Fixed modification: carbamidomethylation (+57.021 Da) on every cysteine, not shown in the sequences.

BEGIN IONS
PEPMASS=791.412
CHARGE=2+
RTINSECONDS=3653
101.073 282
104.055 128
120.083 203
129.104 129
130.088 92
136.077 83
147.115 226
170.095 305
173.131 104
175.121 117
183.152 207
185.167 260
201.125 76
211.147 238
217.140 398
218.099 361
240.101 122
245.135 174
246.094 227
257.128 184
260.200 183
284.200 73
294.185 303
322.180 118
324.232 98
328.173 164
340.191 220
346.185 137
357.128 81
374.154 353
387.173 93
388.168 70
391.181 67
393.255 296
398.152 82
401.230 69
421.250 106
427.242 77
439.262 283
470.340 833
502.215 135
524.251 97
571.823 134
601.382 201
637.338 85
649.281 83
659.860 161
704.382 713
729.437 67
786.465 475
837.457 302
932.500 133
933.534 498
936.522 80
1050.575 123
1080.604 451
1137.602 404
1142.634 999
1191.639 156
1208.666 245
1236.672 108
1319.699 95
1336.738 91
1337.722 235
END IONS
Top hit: NMQQFFGQMPLLK [99%]
Modifications: none; Elemental formula: C72H112N18O18S2; Calculated monoisotopic mass: 1580.7843 Da; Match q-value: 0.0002; Protein: Transcription-repair-coupling factor (mfd, A0AAW9JMN0); Protein's organism: Carnobacterium maltaromaticum; Measured neutral mass: 1580.809 Da; Order taken from the database: N1-M2, P10-L11
Ion assignments: y4 = 470.340, y8 = 933.534, y7 = 786.465, y9 = 1080.604, a2 = 218.099, b3 = 374.154, immonium Q = 101.073, y10 = 1208.666, b2 = 246.094, y1 = 147.115, immonium F = 120.083, y5 = 601.382, y2 = 260.200, y10-NH3 = 1191.639, b4 = 502.215, y1-H2O = 129.104, immonium M = 104.055, PLL internal = 324.232, y11-NH3 = 1319.699, y1-NH3 = 130.088, b5 = 649.281, b3-NH3 = 357.128, MQQ internal = 388.168, y6 = 729.437
Probable second peptide in the scan: MITVSNVSLLFSDR (2+), giving y1 = 175.121, b2 = 245.135, b3 = 346.185, y4 = 524.251, y5 = 637.338, y7 = 837.457, y8 = 936.522, y9 = 1050.575, y10 = 1137.602, y11 = 1236.672, y12 = 1337.722

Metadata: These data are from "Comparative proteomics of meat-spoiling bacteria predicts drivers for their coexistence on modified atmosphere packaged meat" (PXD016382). Conditions of this sample: material: bacterial cells; medium: meat simulation medium; time: exponential growth phase. Proteins were subjected to digestion with trypsin. Fragmentation was carried out by HCD, with Q Exactive HF-X as the instrument.